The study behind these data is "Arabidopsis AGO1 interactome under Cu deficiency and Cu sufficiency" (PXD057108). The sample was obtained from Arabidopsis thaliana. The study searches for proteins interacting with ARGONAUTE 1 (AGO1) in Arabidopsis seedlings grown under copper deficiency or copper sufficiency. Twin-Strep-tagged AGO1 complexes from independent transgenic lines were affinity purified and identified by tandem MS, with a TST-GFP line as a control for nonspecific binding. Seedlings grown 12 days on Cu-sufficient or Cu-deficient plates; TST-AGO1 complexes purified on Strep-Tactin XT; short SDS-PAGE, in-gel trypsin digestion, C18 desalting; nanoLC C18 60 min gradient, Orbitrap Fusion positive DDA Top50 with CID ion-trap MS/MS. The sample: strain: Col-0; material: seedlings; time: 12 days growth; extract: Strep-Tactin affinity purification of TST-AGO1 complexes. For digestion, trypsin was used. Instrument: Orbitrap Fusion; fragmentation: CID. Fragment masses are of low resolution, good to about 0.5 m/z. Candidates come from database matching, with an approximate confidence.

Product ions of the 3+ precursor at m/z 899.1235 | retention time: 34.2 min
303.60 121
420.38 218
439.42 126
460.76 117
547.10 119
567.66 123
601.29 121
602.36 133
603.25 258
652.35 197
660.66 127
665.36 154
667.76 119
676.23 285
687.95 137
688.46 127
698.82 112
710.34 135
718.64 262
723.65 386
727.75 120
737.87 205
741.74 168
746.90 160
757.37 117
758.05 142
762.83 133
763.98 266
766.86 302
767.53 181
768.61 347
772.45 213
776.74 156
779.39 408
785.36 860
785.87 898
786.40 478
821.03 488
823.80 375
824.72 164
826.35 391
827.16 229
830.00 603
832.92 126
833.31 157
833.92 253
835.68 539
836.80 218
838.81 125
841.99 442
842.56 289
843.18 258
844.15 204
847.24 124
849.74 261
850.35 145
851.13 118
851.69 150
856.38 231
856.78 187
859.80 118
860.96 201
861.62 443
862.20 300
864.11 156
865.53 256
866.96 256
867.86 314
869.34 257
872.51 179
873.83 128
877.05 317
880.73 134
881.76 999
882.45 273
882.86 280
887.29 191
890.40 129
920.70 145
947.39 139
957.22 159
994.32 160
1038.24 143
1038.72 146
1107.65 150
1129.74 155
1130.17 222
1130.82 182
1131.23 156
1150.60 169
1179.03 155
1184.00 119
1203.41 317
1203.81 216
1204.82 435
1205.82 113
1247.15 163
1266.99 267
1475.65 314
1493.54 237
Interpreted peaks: 785.36 [y7], 856.38 [y8], 1203.41 [y11], 772.45 [y14(2+)], 830.00 [y15(2+)], 865.53 [y16(2+)], 994.32 [y18(2+)], 1129.74 [y21(2+)], 746.90 [b14(2+)], 864.11 [b16(2+)], 688.46 [y6 or b13-H2O(2+)], 920.70 [b17(2+) or y17-H2O(2+)]
Proposed peptide: EGHNPSSEKADIQVPHIAPPSQTQK (99%)
Molecular formula: C115H183N35O40
Calculated monoisotopic mass: 2694.3362 Da
Mass error: +4.6 ppm
Backbone bonds with an ion: 9 of 24
Order taken from the database: E1-N4, P5-S7, E8-K9, I12-V14, P15-H16, P19-K25